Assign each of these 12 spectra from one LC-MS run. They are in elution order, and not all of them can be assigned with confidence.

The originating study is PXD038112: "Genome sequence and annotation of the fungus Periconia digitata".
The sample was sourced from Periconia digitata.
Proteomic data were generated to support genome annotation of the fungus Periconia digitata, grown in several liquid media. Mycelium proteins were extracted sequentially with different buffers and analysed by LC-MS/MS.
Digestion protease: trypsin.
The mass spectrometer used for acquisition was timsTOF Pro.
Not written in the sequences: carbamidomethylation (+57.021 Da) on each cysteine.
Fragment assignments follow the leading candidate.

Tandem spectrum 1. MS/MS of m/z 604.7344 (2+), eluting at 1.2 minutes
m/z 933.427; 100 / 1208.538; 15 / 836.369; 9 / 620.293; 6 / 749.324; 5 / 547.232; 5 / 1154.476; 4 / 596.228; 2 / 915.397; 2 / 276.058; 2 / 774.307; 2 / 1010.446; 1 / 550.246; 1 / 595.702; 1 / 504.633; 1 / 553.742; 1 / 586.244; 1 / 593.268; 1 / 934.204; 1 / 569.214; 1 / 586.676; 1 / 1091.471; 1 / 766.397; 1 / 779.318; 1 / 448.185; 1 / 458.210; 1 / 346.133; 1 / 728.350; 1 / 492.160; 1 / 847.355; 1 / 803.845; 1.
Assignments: 620.293 y5; 836.369 y7; 933.427 y8; 547.232 y9 2+; 458.210 y8-H2O 2+; 596.228 precursor-NH3 2+
Likeliest peptide: DCPSETTNER
Certainty: likely
Not ruled out: -

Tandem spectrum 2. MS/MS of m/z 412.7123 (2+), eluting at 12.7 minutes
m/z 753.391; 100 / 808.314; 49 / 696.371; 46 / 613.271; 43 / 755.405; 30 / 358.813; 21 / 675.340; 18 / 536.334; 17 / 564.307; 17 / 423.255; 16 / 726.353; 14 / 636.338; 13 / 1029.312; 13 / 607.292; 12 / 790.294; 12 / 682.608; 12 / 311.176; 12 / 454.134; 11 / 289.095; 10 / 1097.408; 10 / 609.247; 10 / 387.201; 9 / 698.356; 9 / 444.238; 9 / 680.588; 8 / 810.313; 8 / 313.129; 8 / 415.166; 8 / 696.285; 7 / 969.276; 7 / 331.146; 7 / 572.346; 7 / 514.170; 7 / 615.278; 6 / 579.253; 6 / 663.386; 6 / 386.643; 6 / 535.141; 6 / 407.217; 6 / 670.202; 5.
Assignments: 423.255 y3; 536.334 y4; 696.371 y5; 753.391 y6; 289.095 b3; 387.201 CIL internal
Likeliest peptide: AGCILYK
Certainty: likely
Not ruled out: -

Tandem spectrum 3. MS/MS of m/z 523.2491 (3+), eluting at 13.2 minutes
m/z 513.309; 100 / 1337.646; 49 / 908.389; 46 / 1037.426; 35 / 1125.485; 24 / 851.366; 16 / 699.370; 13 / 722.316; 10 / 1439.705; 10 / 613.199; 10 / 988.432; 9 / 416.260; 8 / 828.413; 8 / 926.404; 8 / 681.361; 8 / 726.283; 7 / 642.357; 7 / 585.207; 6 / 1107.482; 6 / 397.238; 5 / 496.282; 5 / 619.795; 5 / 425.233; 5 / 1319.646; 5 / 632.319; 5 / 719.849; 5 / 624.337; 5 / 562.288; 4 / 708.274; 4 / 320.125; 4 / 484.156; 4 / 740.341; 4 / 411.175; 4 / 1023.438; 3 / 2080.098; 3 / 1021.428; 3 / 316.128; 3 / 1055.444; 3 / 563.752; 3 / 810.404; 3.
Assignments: nothing assigned
Likeliest peptide: not identified

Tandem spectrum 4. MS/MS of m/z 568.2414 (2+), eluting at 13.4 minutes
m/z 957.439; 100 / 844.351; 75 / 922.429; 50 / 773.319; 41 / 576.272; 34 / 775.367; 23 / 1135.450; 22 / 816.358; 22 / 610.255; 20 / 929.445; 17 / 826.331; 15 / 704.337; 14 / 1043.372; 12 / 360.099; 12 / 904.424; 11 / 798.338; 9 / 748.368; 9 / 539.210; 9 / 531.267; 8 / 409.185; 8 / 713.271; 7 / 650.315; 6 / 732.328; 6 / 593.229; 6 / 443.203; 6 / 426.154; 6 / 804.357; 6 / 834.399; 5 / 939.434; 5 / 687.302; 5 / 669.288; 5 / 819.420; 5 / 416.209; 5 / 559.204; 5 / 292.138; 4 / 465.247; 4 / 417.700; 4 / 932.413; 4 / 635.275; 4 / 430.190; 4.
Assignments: nothing assigned
Likeliest peptide: not identified

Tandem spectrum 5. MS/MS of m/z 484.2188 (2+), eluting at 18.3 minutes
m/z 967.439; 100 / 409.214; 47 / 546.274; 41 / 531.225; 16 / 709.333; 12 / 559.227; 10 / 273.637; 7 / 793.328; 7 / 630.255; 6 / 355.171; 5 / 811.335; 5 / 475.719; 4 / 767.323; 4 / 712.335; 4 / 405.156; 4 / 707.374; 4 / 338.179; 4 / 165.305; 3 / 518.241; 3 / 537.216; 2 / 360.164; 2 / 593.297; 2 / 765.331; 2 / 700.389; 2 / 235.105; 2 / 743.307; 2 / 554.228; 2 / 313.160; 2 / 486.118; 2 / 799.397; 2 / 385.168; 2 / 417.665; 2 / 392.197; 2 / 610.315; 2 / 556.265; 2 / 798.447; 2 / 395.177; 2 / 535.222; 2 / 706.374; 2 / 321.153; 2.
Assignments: 338.179 y2; 409.214 y3; 546.274 y4; 273.637 y4 2+; 709.333 y5; 355.171 y5 2+; 559.227 b4; 630.255 b5; 793.328 b6; 321.153 y2-NH3; 392.197 y3-NH3; 765.331 a6; 967.439 precursor; 235.105 AY internal; 535.222 YHAY internal
Likeliest peptide: (-17.03)-QFYHAYR
Certainty: probable
Not ruled out: -
Intensity explained: 76%
Bonds covered: 5 of 6
From protein: Cytochrome c oxidase subunit (PDIGIT_LOCUS12315, A0A9W4XPR9)

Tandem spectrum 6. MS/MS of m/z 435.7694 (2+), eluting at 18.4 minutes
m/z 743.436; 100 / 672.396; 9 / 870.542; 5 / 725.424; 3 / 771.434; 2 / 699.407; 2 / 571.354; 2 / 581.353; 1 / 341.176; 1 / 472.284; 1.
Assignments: nothing assigned
Likeliest peptide: none found

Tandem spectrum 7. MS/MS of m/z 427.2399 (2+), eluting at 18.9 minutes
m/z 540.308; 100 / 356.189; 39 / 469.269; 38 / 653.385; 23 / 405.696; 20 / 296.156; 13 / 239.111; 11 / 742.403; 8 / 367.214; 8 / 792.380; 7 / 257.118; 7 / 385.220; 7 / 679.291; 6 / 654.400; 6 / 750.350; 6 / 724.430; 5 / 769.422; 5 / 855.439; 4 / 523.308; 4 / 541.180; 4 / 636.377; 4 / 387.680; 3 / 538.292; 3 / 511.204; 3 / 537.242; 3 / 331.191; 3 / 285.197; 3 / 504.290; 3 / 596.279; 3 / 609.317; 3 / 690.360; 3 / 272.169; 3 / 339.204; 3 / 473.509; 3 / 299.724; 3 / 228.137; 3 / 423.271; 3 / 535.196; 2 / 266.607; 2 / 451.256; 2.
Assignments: nothing assigned
Likeliest peptide: no reliable match

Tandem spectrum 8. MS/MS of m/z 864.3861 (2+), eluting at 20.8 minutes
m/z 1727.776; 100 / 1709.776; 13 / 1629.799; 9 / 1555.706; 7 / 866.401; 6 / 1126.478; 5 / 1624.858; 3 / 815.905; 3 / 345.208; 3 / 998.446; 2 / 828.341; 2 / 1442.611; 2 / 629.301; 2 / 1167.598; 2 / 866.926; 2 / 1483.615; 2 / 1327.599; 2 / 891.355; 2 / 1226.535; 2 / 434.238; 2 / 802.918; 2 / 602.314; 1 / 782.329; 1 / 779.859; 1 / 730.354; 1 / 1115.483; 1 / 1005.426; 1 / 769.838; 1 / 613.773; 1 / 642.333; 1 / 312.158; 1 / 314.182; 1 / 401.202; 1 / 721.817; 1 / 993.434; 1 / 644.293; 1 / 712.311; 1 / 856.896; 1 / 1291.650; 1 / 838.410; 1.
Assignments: nothing assigned
Likeliest peptide: none found

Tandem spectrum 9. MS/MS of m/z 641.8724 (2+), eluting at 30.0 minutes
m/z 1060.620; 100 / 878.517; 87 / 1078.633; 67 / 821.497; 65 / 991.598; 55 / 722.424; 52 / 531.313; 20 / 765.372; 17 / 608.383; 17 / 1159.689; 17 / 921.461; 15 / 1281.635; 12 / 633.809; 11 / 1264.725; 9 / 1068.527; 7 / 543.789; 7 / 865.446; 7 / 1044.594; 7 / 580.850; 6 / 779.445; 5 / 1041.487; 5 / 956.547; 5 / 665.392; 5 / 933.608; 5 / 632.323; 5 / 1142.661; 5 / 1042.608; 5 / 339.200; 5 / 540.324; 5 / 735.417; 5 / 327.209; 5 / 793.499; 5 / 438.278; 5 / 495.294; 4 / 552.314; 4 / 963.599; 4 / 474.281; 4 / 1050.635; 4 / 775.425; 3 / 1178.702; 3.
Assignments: nothing assigned
Likeliest peptide: no confident match

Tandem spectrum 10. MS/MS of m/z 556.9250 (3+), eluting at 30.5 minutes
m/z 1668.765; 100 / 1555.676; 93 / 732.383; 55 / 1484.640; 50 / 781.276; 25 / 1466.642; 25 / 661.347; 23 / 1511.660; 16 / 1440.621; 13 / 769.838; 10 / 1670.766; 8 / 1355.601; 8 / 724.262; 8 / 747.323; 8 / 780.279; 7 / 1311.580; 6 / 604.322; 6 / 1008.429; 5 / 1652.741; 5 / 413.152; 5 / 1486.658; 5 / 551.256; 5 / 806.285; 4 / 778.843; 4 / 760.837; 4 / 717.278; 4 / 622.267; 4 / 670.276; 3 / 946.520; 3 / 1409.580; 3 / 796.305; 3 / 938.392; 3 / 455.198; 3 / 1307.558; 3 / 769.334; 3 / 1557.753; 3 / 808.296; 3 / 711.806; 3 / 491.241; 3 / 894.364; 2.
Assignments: nothing assigned
Likeliest peptide: not identified

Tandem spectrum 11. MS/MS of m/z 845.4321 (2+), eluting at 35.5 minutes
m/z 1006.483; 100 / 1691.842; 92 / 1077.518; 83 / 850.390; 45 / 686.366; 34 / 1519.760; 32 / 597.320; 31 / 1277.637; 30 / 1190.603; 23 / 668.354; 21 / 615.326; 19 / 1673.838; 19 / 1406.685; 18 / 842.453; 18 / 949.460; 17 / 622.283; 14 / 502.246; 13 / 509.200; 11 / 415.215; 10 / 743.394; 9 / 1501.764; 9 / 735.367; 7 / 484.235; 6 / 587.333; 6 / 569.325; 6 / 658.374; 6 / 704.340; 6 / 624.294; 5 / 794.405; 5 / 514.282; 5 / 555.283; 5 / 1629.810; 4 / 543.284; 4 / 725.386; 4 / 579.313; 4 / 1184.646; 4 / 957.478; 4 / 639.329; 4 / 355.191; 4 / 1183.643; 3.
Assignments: nothing assigned
Likeliest peptide: no reliable match

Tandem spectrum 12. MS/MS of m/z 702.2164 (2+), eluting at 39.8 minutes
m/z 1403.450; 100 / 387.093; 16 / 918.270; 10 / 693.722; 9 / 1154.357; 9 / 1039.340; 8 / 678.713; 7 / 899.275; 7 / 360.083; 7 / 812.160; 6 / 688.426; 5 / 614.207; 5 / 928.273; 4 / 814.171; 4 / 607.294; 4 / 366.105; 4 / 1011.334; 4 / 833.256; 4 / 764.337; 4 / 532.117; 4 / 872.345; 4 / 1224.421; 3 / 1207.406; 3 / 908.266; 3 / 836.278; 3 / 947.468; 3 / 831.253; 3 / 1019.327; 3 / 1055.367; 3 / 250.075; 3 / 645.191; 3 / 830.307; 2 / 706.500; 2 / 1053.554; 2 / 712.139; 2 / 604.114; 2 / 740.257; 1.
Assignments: nothing assigned
Likeliest peptide: unassigned